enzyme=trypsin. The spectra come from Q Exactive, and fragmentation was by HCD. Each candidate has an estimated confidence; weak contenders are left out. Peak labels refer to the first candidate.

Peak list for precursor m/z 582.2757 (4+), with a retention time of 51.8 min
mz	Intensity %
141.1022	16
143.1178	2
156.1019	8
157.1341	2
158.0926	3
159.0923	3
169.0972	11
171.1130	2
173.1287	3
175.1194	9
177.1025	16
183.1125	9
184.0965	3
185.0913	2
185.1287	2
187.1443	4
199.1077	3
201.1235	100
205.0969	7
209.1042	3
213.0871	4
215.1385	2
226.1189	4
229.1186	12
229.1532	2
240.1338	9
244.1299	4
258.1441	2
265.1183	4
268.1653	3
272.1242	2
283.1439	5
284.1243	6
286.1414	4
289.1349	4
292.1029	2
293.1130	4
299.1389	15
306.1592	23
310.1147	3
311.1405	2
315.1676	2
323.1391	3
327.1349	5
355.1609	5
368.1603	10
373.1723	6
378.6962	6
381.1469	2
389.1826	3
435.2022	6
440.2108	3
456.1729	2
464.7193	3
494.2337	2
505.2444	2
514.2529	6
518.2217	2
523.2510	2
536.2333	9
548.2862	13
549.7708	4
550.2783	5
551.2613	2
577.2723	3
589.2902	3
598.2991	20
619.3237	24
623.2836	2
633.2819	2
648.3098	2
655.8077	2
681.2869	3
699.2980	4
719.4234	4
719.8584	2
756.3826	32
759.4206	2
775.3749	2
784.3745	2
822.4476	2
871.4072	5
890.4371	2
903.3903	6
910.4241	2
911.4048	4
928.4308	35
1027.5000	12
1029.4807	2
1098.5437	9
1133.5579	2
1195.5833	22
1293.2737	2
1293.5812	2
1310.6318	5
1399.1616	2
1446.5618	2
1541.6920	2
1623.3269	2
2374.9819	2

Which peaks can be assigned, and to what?
175.1194 y1, 306.1592 y2, 435.2022 y3, 548.2862 y4, 619.3237 y5, 756.3826 y6, 378.6962 y6²⁺, 871.4072 y7, 928.4308 y8, 464.7193 y8²⁺, 1027.5000 y9, 514.2529 y9²⁺, 1098.5437 y10, 549.7708 y10²⁺, 1195.5833 y11, 598.2991 y11²⁺, 655.8077 y12²⁺, 719.8584 y13²⁺, 784.3745 y14²⁺, 523.2510 y14³⁺, 229.1186 b2, 286.1414 b3, 158.0926 y1-NH3, 289.1349 y2-NH3, 910.4241 y8-H2O, 911.4048 y8-NH3, 505.2444 y9-H2O²⁺, 589.2902 y11-H2O²⁺, 1293.5812 y12-NH3, 775.3749 y14-H2O²⁺, 201.1235 a2, 258.1441 a3, 141.1022 internal-PA-CO, 143.1178 internal-LG-CO, 157.1341 internal-AL-CO, 169.0972 internal-PA, 171.1130 internal-LG, 177.1025 internal-GF-CO, 185.0913 internal-DP-CO, 185.1287 internal-AL, 205.0969 internal-GF, 209.1042 internal-HA, 213.0871 internal-DP, 244.1299 internal-KD, 265.1183 internal-YE-CO, 268.1653 internal-PAV, 272.1242 internal-VGD, 283.1439 internal-FY-CO, 284.1243 internal-DPA, 293.1130 internal-YE, 299.1389 internal-YY-CO, 310.1147 internal-GDH, 311.1405 internal-FY, 327.1349 internal-YY, 355.1609 internal-EKD-H2O, 368.1603 internal-GFY, 373.1723 internal-EKD, 440.2108 internal-PAVGD, 536.2333 internal-YEKD, 577.2723 internal-PAVGDH

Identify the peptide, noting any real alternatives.
DLGFYYEKDPAVGDHALEMR [0.99]

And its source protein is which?
Uncharacterized protein (MMYC01_207568, A0A175W0B2), residues 17 to 36.